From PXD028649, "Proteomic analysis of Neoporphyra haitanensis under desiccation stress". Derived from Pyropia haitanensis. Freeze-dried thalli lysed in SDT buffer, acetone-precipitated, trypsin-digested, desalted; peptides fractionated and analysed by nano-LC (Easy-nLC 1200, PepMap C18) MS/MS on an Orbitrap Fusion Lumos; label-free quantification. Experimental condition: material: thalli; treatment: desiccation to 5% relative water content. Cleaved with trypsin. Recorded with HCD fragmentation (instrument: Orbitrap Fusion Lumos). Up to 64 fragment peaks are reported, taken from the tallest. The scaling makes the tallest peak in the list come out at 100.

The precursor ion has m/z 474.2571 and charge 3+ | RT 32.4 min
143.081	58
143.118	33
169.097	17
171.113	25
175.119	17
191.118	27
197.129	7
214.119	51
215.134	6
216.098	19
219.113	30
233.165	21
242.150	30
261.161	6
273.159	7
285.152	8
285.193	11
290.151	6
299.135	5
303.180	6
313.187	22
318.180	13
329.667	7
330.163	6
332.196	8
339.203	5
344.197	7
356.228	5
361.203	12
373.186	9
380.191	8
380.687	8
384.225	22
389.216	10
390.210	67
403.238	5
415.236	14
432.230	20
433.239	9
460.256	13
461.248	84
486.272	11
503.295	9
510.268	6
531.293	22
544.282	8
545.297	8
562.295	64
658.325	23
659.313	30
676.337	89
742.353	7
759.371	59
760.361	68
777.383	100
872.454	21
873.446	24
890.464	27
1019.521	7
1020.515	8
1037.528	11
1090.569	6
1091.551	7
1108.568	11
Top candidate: AAAVAFITNTASQR
Probability: 0.99
Alternatives: none in contention
PTMs: none | Chemical formula: C61H101N19O20 | Monoisotopic mass: 1419.7470 Da | Bonds covered: 12 of 13 | Precursor neutral mass: 1419.749 Da
Peaks accounted for:
* 143.081 = b2
* 143.118 = int. AV-CO
* 171.113 = int. AV
* 175.119 = y1
* 191.118 = int. AF-CO
* 214.119 = b3
* 216.098 = int. TN
* 219.113 = int. AF
* 233.165 = int. FI-CO
* 242.150 = int. AAV
* 261.161 = int. FI
* 285.193 = a4
* 303.180 = y2
* 313.187 = b4
* 318.180 = int. VAF
* 329.667 = y6-H2O^2
* 330.163 = y6-NH3^2
* 332.196 = int. AFI
* 356.228 = a5
* 373.186 = y3-NH3
* 380.191 = y7-H2O^2
* 380.687 = y7-NH3^2
* 384.225 = b5
* 389.216 = int. AVAF
* 390.210 = y3
* 461.248 = y4
* 503.295 = a6
* 510.268 = y9-H2O^2
* 531.293 = b6
* 544.282 = y5-H2O
* 562.295 = y5
* 658.325 = y6-H2O
* 659.313 = y6-NH3
* 676.337 = y6
* 759.371 = y7-H2O
* 760.361 = y7-NH3
* 777.383 = y7
* 872.454 = y8-H2O
* 873.446 = y8-NH3
* 890.464 = y8
* 1019.521 = y9-H2O
* 1020.515 = y9-NH3
* 1037.528 = y9
* 1090.569 = y10-H2O
* 1091.551 = y10-NH3
* 1108.568 = y10